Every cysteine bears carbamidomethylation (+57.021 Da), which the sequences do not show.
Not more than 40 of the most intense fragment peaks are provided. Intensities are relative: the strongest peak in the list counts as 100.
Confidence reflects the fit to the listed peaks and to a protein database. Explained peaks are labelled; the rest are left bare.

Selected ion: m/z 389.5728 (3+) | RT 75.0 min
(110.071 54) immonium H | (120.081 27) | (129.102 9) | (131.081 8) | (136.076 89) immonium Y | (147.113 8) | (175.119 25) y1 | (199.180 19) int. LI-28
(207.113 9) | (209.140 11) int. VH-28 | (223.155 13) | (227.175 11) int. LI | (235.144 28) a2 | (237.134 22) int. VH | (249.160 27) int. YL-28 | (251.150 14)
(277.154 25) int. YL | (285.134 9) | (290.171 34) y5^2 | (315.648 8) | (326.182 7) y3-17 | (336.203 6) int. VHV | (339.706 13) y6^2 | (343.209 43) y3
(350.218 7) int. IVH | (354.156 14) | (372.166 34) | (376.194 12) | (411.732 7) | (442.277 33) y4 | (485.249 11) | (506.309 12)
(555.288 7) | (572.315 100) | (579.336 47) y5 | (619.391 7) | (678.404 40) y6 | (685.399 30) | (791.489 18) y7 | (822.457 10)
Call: VYLIVHVPAR
Estimated probability: 0.99
Elemental formula: C56H91N15O12
Calculated mass: 1165.6972 Da
Precursor error: -0.5 ppm
Bonds covered: 6 of 9
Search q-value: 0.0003
Taxon: Bos taurus
Precursor neutral mass: 1165.697 Da
Order not shown by the fragments: V1-L3, P8-A9

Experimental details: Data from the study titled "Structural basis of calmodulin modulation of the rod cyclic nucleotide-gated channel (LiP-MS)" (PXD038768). The analysed material came from Bos taurus. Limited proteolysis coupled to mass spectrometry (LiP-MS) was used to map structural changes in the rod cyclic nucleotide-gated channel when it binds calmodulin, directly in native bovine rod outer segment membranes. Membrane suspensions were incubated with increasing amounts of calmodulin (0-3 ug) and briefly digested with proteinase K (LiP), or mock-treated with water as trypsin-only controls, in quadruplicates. Recorded for this sample: material: rod outer segment membranes. enzyme=trypsin. Acquisition: HCD on Orbitrap Exploris 480.